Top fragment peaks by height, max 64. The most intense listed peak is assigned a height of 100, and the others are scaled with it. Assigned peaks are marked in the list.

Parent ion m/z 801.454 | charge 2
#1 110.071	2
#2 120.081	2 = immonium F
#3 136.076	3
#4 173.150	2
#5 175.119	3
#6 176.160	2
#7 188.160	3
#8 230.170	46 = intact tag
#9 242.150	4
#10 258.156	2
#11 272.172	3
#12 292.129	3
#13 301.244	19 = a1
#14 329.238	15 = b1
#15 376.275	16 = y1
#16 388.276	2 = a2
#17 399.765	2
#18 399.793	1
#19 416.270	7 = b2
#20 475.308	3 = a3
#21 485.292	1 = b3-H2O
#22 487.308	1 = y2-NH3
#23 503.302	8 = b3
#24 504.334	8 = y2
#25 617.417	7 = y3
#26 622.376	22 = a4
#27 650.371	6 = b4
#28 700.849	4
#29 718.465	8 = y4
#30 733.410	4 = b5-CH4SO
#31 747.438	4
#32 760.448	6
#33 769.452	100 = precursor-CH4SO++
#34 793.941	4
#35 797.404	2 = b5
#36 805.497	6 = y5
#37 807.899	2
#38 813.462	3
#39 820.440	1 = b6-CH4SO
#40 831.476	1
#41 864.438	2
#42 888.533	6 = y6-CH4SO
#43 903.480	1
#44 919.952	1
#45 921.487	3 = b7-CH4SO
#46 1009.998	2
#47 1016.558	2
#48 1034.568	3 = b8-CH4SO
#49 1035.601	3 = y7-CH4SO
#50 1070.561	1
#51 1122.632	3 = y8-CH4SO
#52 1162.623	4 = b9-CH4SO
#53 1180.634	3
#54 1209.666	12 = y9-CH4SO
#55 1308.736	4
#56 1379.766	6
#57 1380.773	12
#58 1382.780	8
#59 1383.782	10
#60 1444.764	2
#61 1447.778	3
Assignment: [+229.1629]-VSSFM[+15.9949]STLQK[+229.1629]
Estimated probability: 0.99
Modified residues: a TMT 6/10/11-plex tag on the N-terminus, oxidation on M5 and a TMT 6/10/11-plex tag on K10 | Calculated mass: 1600.8900 Da | Matched intensity: 74% | Backbone bonds with an ion: 9 of 9 | Source protein: Apolipoprotein A-IV (Apoa4, P02651) | Location: 351-360 | Taxon: Rattus norvegicus

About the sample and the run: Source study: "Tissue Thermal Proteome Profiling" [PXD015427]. Derived from Rattus norvegicus. The digesting enzyme was trypsin. Mass spectrometer Q Exactive, fragmentation HCD.